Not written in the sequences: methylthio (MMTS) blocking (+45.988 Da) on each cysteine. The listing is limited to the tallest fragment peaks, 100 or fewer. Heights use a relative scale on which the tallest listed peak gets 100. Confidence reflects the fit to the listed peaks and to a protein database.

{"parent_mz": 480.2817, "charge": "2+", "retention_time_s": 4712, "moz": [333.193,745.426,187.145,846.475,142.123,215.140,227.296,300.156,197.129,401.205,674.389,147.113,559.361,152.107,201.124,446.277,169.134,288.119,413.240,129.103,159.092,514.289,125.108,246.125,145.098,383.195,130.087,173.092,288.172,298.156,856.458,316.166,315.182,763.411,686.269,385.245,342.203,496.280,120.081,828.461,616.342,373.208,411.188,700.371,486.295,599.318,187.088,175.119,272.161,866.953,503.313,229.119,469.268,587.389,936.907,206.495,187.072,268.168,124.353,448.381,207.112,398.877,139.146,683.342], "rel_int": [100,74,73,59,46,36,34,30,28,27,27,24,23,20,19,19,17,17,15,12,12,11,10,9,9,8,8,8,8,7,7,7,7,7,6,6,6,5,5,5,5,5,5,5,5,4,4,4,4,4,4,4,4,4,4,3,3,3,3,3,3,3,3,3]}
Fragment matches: 147.113 [y1 +K] | 333.193 [y2 +W] | 446.277 [y3 +I] | 559.361 [y4 +L] | 674.389 [y5 +D] | 745.426 [y6 +A] | 846.475 [y7 +T] | 215.140 [b2 +LT] | 401.205 [b4 +AD] | 514.289 [b5 +L] | 129.103 [y1-H2O] | 130.087 [y1-NH3] | 315.182 [y2-H2O] | 316.166 [y2-NH3] | 828.461 [y7-H2O] | 197.129 [b2-H2O] | 268.168 [b3-H2O] | 383.195 [b4-H2O] | 496.280 [b5-H2O] | 187.145 [a2] | 373.208 [a4] | 486.295 [a5] | 145.098 [int(TA-CO)] | 173.092 [int(TA)] | 187.072 [int(AD)] | 201.124 [int(DL-CO)] | 229.119 [int(DL)] | 288.119 [int(TAD)] | 300.156 [int(ADL)] | 342.203 [int(DLI)] | 413.240 [int(ADLI)] | 159.092 [immonium W]
Best candidate: LTADLIWK [0.99]
Chemical formula: C46H74N10O12; Error: +0.1 ppm; Share of listed intensity explained: 73%; Bonds covered: 7 of 7; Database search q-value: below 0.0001

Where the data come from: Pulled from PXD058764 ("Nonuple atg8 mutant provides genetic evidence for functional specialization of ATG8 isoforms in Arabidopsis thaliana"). This one is from Arabidopsis thaliana. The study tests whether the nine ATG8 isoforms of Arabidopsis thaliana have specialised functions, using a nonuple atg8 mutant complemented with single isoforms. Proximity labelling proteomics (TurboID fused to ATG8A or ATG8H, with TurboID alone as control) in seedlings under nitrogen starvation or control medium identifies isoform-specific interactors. enzyme=trypsin. Which instrument and fragmentation? Orbitrap Exploris 480 and HCD.